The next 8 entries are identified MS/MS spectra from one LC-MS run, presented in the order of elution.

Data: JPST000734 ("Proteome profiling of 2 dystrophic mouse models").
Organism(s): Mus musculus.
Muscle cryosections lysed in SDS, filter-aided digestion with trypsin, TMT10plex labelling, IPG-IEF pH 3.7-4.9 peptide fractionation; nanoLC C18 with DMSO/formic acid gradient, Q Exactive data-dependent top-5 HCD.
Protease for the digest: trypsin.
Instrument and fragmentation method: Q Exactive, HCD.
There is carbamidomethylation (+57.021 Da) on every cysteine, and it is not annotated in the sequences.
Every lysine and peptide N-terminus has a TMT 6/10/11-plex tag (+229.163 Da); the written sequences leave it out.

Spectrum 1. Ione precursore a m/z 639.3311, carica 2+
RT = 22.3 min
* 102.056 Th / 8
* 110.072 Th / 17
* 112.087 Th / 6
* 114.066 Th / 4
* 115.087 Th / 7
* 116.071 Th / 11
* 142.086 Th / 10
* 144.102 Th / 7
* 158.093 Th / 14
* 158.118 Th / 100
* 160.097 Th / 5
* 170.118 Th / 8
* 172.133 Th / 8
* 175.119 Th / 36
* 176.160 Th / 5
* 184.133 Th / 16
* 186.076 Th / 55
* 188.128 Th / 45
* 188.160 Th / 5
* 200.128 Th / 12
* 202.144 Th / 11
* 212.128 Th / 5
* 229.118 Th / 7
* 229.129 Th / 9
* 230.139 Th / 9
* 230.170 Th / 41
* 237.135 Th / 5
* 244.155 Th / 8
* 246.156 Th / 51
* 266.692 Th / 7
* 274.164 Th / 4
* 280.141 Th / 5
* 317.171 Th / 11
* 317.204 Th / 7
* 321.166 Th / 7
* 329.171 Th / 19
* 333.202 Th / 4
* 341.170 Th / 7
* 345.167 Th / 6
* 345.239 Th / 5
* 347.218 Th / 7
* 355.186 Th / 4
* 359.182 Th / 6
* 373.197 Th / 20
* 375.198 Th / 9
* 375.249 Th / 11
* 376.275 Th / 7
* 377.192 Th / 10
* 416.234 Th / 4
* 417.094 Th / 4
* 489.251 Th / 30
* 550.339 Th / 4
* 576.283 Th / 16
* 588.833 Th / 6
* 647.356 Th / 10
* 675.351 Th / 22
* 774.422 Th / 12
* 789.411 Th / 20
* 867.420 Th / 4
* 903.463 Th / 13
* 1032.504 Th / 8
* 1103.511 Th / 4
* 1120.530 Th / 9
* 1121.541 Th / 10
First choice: SGDSVVEEAR (99%)
Bonds covered: 8 of 9
Fragment assignments: 102.056 E immonium, 112.087 R-NH3 immonium, 158.093 y1-NH3+, 175.119 y1+, 229.129 y2-NH3+, 230.170 cleaved tag, 246.156 y2+, 317.204 b1+, 375.198 y3+, 489.251 b3+, 576.283 b4+, 647.356 a5+, 675.351 b5+, 774.422 b6+, 789.411 y7+, 903.463 b7+, 1032.504 b8+

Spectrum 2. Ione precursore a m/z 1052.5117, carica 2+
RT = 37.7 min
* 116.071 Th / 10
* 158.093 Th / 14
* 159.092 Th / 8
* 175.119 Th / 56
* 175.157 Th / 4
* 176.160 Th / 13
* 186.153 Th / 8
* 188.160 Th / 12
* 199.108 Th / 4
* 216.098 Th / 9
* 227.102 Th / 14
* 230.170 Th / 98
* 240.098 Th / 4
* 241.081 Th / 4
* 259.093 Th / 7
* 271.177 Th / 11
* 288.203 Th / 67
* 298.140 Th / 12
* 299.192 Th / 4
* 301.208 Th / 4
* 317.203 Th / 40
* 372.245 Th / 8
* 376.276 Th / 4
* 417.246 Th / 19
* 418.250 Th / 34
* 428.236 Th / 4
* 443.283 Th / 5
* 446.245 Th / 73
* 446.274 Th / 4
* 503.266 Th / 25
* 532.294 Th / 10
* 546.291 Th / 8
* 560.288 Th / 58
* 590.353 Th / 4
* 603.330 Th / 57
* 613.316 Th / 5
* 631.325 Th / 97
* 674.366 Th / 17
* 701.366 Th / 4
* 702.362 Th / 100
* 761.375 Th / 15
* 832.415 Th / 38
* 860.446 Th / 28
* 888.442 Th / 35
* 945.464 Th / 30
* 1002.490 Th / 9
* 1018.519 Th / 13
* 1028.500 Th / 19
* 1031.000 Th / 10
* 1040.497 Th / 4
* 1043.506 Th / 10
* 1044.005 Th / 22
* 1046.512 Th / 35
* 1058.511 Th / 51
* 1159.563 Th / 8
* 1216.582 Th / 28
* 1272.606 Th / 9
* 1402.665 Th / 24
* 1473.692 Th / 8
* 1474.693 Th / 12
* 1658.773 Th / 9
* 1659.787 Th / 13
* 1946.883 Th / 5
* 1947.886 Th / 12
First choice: SEGGAAWGTPEASQEELR (99%)
Bonds covered: 15 of 17
Fragment assignments: 158.093 y1-NH3+, 159.092 W immonium, 175.119 y1+, 199.108 TP internal, 216.098 SQ internal, 227.102 PE internal, 230.170 cleaved tag, 241.081 EE-H2O internal, 259.093 EE internal, 271.177 y2-NH3+, 288.203 y2+, 298.140 PEA internal, 317.203 b1+, 417.246 y3+, 418.250 a2+, 428.236 b2-H2O+, 446.245 b2+, 503.266 b3+, 532.294 a4+, 546.291 y4+, 560.288 b4+, 603.330 a5+, 613.316 b5-H2O+, 631.325 b5+, 674.366 a6+, 702.362 b6+, 761.375 y6+, 832.415 y7+, 860.446 a7+, 888.442 b7+, 945.464 b8+, 1018.519 a9+, 1028.500 b9-H2O+, 1040.497 y9-H2O+, 1043.506 prec-H2O++, 1044.005 prec-NH3++, 1046.512 b9+, 1058.511 y9+, 1159.563 y10+, 1216.582 y11+, 1272.606 b11+, 1402.665 y12+, 1473.692 y13+, 1474.693 y13+ 13C, 1658.773 y16+, 1659.787 y16+ 13C

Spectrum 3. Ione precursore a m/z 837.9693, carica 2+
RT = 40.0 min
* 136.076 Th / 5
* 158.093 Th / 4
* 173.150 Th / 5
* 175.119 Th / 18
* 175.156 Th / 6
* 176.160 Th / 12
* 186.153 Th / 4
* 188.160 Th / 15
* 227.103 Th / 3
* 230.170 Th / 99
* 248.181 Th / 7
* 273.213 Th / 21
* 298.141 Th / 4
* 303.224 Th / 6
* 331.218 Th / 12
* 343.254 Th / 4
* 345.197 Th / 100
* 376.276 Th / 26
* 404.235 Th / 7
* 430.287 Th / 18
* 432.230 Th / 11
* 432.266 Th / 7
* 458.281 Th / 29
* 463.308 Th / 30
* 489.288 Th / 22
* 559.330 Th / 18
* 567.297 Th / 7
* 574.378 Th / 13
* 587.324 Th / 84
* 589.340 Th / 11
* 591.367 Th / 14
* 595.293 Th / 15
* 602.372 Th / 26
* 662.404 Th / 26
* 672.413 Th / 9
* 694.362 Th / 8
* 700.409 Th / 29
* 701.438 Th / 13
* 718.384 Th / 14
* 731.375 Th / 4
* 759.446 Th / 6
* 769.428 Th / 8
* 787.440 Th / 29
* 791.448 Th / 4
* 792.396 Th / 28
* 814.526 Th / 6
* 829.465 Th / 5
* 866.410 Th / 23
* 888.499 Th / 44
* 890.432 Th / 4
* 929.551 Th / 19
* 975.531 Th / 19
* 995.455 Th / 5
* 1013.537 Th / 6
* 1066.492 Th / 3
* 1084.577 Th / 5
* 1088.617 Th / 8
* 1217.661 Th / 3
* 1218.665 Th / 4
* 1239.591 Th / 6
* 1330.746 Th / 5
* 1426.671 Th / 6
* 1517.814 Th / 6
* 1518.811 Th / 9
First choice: DIELSPEAQSK (99%)
Bonds covered: 10 of 10
Fragment assignments: 227.103 PE internal, 230.170 cleaved tag, 298.141 PEA internal, 345.197 b1+, 376.276 y1+, 430.287 a2+, 458.281 b2+, 463.308 y2+, 559.330 a3+, 587.324 b3+, 591.367 y3+, 662.404 y4+, 672.413 a4+, 700.409 b4+, 759.446 a5+, 769.428 b5-H2O+, 787.440 b5+, 791.448 y5+, 829.465 prec-NH3++, 888.499 y6+, 975.531 y7+, 1013.537 b7+, 1084.577 b8+, 1088.617 y8+, 1217.661 y9+, 1218.665 y9+ 13C, 1330.746 y10+

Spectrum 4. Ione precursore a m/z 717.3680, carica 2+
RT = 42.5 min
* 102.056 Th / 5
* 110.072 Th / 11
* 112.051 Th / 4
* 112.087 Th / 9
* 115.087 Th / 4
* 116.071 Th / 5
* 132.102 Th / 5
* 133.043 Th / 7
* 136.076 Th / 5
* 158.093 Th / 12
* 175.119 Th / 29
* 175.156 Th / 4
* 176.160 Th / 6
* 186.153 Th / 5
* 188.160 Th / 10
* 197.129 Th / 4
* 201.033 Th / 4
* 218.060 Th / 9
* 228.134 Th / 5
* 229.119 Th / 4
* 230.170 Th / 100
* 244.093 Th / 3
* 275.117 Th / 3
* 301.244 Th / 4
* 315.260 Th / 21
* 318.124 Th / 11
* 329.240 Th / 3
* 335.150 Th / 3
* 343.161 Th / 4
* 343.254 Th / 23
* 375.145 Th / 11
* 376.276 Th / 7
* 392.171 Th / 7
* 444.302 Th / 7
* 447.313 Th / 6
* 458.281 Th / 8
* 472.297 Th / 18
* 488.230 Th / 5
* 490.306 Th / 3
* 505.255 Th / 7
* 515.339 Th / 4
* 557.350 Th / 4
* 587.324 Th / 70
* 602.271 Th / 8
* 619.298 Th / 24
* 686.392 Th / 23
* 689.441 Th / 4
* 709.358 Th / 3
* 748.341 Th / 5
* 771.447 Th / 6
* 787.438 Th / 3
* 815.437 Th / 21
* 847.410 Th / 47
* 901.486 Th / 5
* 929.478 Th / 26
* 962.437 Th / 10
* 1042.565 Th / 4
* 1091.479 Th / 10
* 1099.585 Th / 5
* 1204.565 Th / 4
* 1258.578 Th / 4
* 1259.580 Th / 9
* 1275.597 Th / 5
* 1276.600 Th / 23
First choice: LEDVENLGCR (99%)
Bonds covered: 9 of 9
Fragment assignments: 102.056 E immonium, 112.087 R-NH3 immonium, 133.043 C(cam) immonium, 158.093 y1-NH3+, 175.119 y1+, 218.060 GC internal, 228.134 NL internal, 229.119 VE internal, 230.170 cleaved tag, 244.093 EN internal, 315.260 a1+, 318.124 y2-NH3+, 335.150 y2+, 343.161 VEN internal, 343.254 b1+, 375.145 y3-NH3+, 392.171 y3+, 444.302 a2+, 472.297 b2+, 488.230 y4-NH3+, 505.255 y4+, 587.324 b3+, 602.271 y5-NH3+, 619.298 y5+, 686.392 b4+, 748.341 y6+, 787.438 a5+, 815.437 b5+, 847.410 y7+, 901.486 a6+, 929.478 b6+, 962.437 y8+, 1042.565 b7+, 1091.479 y9+, 1099.585 b8+

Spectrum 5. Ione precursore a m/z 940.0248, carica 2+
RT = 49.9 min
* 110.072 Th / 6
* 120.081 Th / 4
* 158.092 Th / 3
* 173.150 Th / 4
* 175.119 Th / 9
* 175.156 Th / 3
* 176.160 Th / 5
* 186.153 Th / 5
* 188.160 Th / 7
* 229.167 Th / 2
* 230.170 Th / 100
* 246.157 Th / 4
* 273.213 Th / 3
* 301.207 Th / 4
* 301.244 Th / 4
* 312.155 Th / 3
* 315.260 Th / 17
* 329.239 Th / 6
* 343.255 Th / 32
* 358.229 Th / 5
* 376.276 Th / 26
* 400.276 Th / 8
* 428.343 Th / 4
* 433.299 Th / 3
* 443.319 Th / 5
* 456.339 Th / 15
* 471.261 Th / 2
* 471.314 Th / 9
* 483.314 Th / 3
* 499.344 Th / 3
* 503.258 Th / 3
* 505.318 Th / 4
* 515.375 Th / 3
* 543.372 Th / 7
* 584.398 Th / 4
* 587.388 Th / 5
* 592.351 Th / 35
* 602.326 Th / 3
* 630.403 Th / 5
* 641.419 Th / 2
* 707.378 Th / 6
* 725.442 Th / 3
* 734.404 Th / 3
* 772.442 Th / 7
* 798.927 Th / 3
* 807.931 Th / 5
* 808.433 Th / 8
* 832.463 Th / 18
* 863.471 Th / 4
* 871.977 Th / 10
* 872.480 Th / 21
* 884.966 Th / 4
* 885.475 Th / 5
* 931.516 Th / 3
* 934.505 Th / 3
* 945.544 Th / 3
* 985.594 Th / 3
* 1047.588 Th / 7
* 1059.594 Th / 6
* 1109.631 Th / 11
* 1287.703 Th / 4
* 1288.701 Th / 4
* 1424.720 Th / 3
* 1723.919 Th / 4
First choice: LLSSSDLNIDSEK (99%)
Bonds covered: 11 of 12
Fragment assignments: 230.170 cleaved tag, 315.260 a1+, 343.255 b1+, 376.276 y1+, 428.343 a2+, 456.339 b2+, 505.318 y2+, 515.375 a3+, 543.372 b3+, 592.351 y3+, 630.403 b4+, 707.378 y4+, 832.463 b6+, 931.516 prec-NH3++, 934.505 y6+, 945.544 b7+, 1047.588 y7+, 1059.594 b8+, 1287.703 b10+, 1288.701 b10+ 13C

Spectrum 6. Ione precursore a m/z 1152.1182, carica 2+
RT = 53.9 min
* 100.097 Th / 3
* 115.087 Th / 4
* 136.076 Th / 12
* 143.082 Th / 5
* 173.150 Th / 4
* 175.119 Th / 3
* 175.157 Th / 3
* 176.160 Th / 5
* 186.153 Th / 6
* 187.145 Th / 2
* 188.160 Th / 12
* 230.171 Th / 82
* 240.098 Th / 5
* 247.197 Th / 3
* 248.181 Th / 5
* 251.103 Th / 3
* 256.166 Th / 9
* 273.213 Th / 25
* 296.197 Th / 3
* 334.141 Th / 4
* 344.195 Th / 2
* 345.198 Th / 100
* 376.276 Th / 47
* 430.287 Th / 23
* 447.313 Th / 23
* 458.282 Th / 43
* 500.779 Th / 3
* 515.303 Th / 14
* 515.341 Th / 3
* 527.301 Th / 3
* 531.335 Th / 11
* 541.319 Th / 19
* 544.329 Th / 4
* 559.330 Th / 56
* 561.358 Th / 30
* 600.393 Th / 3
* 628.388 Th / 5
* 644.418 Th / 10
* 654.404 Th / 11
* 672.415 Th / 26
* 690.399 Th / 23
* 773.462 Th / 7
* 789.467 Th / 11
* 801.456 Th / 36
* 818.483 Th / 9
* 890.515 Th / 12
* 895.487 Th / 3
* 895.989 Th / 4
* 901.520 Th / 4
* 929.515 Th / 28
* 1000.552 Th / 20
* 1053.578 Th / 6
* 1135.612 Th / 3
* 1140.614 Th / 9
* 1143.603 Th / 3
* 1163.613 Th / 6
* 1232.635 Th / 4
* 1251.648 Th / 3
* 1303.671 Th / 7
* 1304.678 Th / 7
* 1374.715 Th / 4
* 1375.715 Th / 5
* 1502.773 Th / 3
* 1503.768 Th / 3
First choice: DLTLEQAYSYTVENAK (99%)
Bonds covered: 15 of 15
Fragment assignments: 136.076 Y immonium, 230.171 cleaved tag, 251.103 YS internal, 345.198 b1+, 376.276 y1+, 430.287 a2+, 447.313 y2+, 458.282 b2+, 531.335 a3+, 541.319 b3-H2O+, 544.329 y3-NH3+, 559.330 b3+, 561.358 y3+, 644.418 a4+, 654.404 b4-H2O+, 672.415 b4+, 690.399 y4+, 773.462 a5+, 789.467 y5+, 801.456 b5+, 890.515 y6+, 901.520 a6+, 929.515 b6+, 1000.552 b7+, 1053.578 y7+, 1140.614 y8+, 1143.603 prec-NH3++, 1163.613 b8+, 1232.635 b9-H2O+, 1303.671 y9+, 1304.678 y9+ 13C, 1374.715 y10+, 1375.715 y10+ 13C, 1502.773 y11+, 1503.768 y11+ 13C

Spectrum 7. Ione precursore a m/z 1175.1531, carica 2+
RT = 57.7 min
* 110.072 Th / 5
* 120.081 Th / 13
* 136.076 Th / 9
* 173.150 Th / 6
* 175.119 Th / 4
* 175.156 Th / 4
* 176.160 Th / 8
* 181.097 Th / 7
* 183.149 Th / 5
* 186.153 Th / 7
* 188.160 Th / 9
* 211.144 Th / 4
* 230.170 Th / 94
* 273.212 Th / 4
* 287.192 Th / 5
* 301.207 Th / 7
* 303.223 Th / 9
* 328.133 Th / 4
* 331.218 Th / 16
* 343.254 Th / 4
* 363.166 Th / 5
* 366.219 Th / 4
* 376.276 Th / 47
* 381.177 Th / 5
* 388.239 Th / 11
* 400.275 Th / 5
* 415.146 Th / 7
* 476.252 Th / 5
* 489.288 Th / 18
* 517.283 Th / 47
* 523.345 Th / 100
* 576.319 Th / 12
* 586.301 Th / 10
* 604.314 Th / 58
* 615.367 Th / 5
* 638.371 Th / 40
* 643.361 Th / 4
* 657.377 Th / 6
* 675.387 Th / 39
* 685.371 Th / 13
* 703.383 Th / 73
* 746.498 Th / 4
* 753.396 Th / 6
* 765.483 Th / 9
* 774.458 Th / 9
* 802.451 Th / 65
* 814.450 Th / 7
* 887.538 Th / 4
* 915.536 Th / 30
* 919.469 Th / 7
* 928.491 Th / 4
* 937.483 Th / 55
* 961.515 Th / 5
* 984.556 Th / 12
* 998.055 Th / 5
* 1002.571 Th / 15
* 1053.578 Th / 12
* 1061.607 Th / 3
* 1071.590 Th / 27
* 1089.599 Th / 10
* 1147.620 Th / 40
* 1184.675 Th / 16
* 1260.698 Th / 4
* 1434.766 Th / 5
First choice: TGESVVLSSIPLPSDDFK (99%)
Bonds covered: 15 of 17
Fragment assignments: 120.081 F immonium, 183.149 IP-CO internal, 211.144 IP internal, 230.170 cleaved tag, 303.223 a1+, 331.218 b1+, 376.276 y1+, 388.239 b2+, 415.146 PSDD internal, 489.288 a3+, 517.283 b3+, 523.345 y2+, 576.319 a4+, 586.301 b4-H2O+, 604.314 b4+, 638.371 y3+, 675.387 a5+, 685.371 b5-H2O+, 703.383 b5+, 753.396 y4+, 774.458 a6+, 802.451 b6+, 887.538 a7+, 915.536 b7+, 919.469 y6-H2O+, 937.483 y6+, 984.556 b8-H2O+, 1002.571 b8+, 1061.607 a9+, 1071.590 b9-H2O+, 1089.599 b9+, 1147.620 y8+, 1184.675 b10-H2O+, 1260.698 y9+, 1434.766 y11+

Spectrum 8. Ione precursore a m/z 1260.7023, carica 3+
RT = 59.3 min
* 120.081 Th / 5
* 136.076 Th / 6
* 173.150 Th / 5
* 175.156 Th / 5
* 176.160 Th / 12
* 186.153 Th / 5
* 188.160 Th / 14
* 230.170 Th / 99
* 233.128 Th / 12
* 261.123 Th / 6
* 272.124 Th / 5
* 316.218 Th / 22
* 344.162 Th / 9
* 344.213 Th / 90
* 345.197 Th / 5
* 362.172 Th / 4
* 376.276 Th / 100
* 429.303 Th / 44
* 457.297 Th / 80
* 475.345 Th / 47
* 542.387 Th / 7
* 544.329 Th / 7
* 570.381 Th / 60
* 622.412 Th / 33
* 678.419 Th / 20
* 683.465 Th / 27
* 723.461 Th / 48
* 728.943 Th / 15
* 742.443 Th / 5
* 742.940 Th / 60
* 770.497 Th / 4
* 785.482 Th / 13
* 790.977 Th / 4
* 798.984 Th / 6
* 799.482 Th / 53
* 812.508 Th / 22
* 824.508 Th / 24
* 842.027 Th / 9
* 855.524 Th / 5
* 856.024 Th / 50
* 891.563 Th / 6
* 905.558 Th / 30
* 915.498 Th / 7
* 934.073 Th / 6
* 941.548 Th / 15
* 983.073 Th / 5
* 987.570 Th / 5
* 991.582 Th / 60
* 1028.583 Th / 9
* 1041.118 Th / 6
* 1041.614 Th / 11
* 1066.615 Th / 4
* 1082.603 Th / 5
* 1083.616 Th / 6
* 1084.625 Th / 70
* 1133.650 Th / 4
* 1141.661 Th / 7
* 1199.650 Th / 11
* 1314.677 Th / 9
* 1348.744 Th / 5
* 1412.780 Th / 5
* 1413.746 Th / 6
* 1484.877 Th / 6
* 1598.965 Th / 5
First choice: NIILEEGKEILVGDVGQTVDDPYTTFVK (99%)
Bonds covered: 25 of 27
Fragment assignments: 120.081 F immonium, 136.076 Y immonium, 230.170 cleaved tag, 233.128 PY-CO internal, 261.123 PY internal, 272.124 VGD internal, 316.218 a1+, 344.162 PYT-H2O internal, 344.213 b1+, 362.172 PYT internal, 376.276 y1+, 429.303 a2+, 457.297 b2+, 475.345 y2+, 542.387 a3+, 544.329 EGK internal, 570.381 b3+, 622.412 y3+, 678.419 b8++, 683.465 b4+, 723.461 y4+, 742.940 b9++, 799.482 b10++, 812.508 b5+, 824.508 y5+, 856.024 b11++, 905.558 b12++, 934.073 b13++, 941.548 b6+, 983.073 b14-NH3++, 987.570 y6+, 991.582 b14++, 1041.118 b15++, 1041.614 b15++ 13C, 1066.615 y7-H2O+, 1084.625 y7+, 1133.650 b17++, 1199.650 y8+, 1314.677 y9+, 1348.744 b21++, 1413.746 y10+, 1484.877 b9+